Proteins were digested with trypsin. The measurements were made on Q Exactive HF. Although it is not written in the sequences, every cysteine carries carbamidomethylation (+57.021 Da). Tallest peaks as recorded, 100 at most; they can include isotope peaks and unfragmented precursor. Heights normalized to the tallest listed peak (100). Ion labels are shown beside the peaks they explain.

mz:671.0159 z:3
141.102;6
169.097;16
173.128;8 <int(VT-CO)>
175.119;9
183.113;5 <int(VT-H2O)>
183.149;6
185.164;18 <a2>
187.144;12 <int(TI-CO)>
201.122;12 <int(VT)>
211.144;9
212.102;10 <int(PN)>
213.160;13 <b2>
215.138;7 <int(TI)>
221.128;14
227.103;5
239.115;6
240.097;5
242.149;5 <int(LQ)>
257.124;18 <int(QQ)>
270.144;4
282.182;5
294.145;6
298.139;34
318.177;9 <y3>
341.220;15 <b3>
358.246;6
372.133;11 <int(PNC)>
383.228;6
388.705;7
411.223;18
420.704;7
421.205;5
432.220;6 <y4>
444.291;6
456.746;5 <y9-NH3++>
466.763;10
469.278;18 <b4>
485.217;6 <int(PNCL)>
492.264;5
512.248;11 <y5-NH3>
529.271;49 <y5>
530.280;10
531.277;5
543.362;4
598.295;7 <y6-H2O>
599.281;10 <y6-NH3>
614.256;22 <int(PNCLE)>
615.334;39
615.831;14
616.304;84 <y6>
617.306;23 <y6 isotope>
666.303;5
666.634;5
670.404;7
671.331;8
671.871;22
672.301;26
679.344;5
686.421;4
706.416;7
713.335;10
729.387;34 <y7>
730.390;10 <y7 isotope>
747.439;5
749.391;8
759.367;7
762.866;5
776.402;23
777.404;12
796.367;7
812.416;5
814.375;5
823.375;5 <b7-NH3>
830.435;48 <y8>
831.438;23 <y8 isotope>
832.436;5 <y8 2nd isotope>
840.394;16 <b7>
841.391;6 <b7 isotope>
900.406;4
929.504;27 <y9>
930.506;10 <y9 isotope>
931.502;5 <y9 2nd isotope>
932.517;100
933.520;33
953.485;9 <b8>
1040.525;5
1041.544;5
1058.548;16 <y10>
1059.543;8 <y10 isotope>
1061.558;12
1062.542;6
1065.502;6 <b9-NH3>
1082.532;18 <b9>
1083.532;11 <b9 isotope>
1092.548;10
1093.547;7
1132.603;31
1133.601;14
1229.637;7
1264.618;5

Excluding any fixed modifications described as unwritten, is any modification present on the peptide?
No modification to report.

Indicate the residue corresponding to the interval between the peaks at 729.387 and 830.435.
Observed 101.048, residue mass 101.048, matched to threonine (T).

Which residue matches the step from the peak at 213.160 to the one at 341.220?
The residue mass of glutamine (Q) is 128.059, which matches the gap of 128.060.

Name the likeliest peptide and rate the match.
VLQQPNCLEVTISPNGNK
Confidence: 99%
Also possible: -